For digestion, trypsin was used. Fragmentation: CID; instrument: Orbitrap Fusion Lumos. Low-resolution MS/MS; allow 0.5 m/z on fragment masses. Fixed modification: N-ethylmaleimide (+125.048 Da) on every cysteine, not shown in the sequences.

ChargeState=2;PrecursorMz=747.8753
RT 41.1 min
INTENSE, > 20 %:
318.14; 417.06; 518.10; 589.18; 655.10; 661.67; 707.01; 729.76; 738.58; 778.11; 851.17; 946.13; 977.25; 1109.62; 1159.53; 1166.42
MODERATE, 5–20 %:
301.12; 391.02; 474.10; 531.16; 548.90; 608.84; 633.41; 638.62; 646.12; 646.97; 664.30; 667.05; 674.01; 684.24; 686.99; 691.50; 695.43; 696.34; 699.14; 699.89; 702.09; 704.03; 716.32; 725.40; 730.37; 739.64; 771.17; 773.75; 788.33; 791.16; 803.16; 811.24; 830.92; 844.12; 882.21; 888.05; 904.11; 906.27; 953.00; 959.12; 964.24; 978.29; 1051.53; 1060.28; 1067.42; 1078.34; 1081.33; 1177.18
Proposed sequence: ATGVGYDELATVNGK (confidence 0.99)
Intensity explained: 44% | Residues whose order the peaks leave open: A1-T2, G5-D7, N13-K15
Explained peaks:
1166.42: y11
738.58: p-H2O^2
518.10: y5
661.67: y13^2
589.18: y6
417.06: y4
977.25: b10
318.14: y3
531.16: b6-H2O
664.30: b7
702.09: y7
906.27: b9
684.24: y7-H2O
301.12: a4 or y3-NH3
978.29: b10 iso1
633.41: y12^2
1060.28: b11-H2O
646.12: b7-H2O
1078.34: b11